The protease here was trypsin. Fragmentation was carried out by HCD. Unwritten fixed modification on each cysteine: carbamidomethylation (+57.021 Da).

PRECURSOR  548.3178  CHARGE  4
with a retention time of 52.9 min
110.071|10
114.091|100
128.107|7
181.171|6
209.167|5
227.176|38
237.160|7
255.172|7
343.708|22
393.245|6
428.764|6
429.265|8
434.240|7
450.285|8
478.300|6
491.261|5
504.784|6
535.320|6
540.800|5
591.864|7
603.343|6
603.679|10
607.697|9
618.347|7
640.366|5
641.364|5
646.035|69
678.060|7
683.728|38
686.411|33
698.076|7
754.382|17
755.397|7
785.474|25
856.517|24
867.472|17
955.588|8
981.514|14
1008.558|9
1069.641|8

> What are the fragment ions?
| m/z | ion |
|---|---|
| 110.071 | H immonium |
| 114.091 | a1+ |
| 227.176 | a2+ |
| 237.160 | b2-H2O+ |
| 255.172 | b2+ |
| 343.708 | y5++ |
| 393.245 | y6++ |
| 428.764 | y7++ |
| 450.285 | y3+ |
| 478.300 | y8++ |
| 504.784 | b10++ |
| 535.320 | y9++ |
| 591.864 | y10++ |
| 607.697 | y17+++ |
| 618.347 | b12++ |
| 646.035 | y18+++ |
| 683.728 | y19+++ |
| 686.411 | y5+ |
| 785.474 | y6+ |
| 856.517 | y7+ |
| 955.588 | y8+ |
| 1008.558 | b10+ |
| 1069.641 | y9+ |

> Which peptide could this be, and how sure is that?
[Acetyl]-VLDAVRGSPAINVAVHVFRK, firm, 99%

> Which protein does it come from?
Transthyretin (TTR, P02766), residues 36 to 55.

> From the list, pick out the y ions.
y3, y5, y6, y7, y8, y9, y10, y17, y18 and y19.